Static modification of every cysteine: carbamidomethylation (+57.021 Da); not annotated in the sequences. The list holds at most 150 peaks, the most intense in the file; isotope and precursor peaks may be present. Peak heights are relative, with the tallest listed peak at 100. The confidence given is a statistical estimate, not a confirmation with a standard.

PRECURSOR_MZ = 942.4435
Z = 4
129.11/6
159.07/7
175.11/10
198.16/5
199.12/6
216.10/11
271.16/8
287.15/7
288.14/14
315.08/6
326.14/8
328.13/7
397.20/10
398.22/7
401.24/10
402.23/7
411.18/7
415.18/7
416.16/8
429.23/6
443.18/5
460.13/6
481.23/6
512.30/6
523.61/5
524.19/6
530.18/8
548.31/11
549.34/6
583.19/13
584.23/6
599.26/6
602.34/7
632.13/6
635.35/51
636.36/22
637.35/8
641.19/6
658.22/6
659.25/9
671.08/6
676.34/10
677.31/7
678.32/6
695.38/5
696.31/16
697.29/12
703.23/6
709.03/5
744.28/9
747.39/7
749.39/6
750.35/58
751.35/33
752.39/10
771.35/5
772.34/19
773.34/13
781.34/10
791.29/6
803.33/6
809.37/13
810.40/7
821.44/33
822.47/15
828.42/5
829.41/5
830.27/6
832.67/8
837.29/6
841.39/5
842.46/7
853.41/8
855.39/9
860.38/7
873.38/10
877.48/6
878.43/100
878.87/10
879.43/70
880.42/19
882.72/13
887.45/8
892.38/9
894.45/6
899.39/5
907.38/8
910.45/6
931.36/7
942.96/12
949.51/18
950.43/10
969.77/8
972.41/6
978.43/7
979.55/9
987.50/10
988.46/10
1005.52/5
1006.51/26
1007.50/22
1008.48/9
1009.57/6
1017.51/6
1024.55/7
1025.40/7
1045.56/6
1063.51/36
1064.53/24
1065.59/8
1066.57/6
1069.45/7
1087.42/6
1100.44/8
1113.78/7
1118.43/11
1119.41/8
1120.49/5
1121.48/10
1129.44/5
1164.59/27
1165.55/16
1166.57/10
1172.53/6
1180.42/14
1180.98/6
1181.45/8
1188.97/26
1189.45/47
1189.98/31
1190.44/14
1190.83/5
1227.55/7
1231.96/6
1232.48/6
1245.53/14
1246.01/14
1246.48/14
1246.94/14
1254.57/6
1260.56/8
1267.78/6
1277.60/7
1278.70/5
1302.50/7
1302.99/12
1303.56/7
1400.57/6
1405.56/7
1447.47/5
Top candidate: GGKGDDELTGGMGDDYLIGDHGTDILTGGAGADSFILR, high
Mods: none
Precursor mass error: +0.6 ppm
Share of listed intensity explained: 42%
Bond coverage: 21 of 37
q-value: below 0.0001
Taxon: Trichodesmium erythraeum
Observed mass: 3765.745 Da
Residues whose order the peaks leave open: G1-D5, G10-M12, G13-D15, Y16-D24
Fragment matches: 878.43 -> y8+; 750.35 -> y6+; 635.35 -> y5+; 1189.45 -> b24++; 1063.51 -> y11+; 821.44 -> y7+; 751.35 -> y6+ isotope; 1164.59 -> y12+; 1006.51 -> y10+; 1064.53 -> y11+ isotope; 636.36 -> y5+ isotope; 772.34 -> b8+; 949.51 -> y9+; 1165.55 -> y12+ isotope; 822.47 -> y7+ isotope; 288.14 -> y2+; 1245.53 -> b25++; 548.31 -> y4+; 1118.43 -> b12+; 401.24 -> y3+; 397.20 -> b5-H2O+; 873.38 -> b9+; 175.11 -> y1+; 950.43 -> y9+ isotope; 744.28 -> a8+; 855.39 -> b9-H2O+; 659.25 -> b7+; 530.18 -> b6+; 1119.41 -> b12+ isotope; 271.16 -> y2-NH3+; 1277.60 -> y13+; 415.18 -> b5+; 1405.56 -> b15+; 1045.56 -> y11-H2O+; 641.19 -> b7-H2O+; 1278.70 -> y13+ isotope

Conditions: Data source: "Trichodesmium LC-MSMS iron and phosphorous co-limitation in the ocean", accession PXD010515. The biological material was derived from Trichodesmium erythraeum IMS101. Conditions of this sample: strain: IMS101. Proteins were subjected to digestion with trypsin. Source instrument: Orbitrap Fusion. Fragment tolerance: 0.5 m/z.